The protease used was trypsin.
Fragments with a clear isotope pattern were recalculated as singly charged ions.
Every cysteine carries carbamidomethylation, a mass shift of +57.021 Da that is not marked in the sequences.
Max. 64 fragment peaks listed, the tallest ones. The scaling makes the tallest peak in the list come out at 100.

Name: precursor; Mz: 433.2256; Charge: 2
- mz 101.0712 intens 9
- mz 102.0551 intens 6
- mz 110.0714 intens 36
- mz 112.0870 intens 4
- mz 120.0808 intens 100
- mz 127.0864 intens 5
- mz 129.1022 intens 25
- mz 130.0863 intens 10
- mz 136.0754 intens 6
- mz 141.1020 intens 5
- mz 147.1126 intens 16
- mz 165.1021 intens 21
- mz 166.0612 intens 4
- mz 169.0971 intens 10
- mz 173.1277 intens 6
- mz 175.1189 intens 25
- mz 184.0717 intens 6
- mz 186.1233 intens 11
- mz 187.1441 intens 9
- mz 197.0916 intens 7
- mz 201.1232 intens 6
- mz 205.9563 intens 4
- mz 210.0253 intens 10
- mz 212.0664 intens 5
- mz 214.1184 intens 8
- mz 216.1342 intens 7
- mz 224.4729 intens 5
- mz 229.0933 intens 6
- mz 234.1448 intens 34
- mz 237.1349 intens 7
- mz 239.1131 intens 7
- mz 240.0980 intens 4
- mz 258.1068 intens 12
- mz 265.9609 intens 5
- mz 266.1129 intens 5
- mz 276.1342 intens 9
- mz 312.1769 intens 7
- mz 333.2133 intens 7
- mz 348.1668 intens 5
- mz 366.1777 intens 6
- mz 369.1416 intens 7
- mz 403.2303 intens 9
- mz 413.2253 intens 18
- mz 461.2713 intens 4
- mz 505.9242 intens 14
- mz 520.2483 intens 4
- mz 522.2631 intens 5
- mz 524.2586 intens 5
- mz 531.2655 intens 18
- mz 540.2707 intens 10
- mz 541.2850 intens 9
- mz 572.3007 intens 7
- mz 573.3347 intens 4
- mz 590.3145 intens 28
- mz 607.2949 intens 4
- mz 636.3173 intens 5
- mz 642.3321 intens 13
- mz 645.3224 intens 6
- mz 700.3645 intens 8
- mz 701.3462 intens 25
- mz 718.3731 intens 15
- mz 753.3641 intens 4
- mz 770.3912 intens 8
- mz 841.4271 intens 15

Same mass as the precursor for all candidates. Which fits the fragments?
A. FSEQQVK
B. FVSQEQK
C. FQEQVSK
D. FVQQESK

C fits best. For the b and y ions, the match counts are 2 for A, 2 for B, 7 for C and 3 for D.

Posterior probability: 0.99
Peak annotations: 147.1126 [y1 +K], 234.1448 [y2 +S], 333.2133 [y3 +V], 461.2713 [y4 +Q], 590.3145 [y5 +E], 718.3731 [y6 +Q], 276.1342 [b2 +FQ], 129.1022 [y1-H2O], 130.0863 [y1-NH3], 216.1342 [y2-H2O], 572.3007 [y5-H2O], 700.3645 [y6-H2O], 701.3462 [y6-NH3], 101.0712 [immonium Q], 102.0551 [immonium E], 120.0808 [immonium F]